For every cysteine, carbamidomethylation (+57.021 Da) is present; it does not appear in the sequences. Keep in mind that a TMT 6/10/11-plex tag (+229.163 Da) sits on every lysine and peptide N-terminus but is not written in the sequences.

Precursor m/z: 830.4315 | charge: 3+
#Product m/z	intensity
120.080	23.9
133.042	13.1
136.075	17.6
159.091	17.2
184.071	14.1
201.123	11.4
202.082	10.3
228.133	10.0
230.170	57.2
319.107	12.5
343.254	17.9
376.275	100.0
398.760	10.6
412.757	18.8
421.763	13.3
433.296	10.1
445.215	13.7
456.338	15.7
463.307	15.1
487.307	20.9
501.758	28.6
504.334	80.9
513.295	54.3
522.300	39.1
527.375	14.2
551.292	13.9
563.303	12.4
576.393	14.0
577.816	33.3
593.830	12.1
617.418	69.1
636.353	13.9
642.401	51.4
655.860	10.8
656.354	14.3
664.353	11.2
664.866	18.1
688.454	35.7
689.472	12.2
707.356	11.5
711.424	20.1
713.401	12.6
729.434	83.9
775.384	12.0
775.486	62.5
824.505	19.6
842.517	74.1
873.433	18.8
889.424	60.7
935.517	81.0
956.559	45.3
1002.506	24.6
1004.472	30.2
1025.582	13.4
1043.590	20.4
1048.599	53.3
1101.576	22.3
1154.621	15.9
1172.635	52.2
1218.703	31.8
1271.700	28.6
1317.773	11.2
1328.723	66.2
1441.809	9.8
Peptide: ADFPDNIVIASIMCSYSK
Reliability: 99%
PTMs: only the fixed ones
Formula: C105[13C]8H179N23[15N]2O33S2
Calculated mass: 2488.2748 Da
Precursor error: -0.8 ppm
Bond coverage: 10 of 17
Precursor neutral mass: 2488.273 Da
Order taken from the database: A1-F3, P4-D5, I9-I12, S15-Y16
Assigned peaks:
y1 376.275
b6 889.424
intact tag 230.170
y6 1004.472
b7 1002.506
imm. F 120.080
b8 1101.576
y5 873.433
imm. Y 136.075
y2 463.307
imm. C(cam) 133.042
y4 713.401
b3 563.303
b5 775.384
Apparently also in the isolation window: ILADSINSEVGILCSALQK [z=3] - b2 456.338, y2 504.334, b3 527.375, y3 617.418, b4 642.401, y4 688.454, b5 729.434, y5 775.486, b6 842.517, y6 935.517, b7 956.559, b8 1043.590, y7 1048.599, b9 1172.635, y9 1218.703, b10 1271.700, y10 1317.773, b11 1328.723, b12 1441.809

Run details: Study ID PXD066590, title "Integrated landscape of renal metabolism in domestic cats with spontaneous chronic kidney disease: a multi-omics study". The sample was obtained from Felis catus. The sample: material: kidney cortex. Proteolysis: trypsin. The experiment used Orbitrap Fusion Lumos as its mass spectrometer.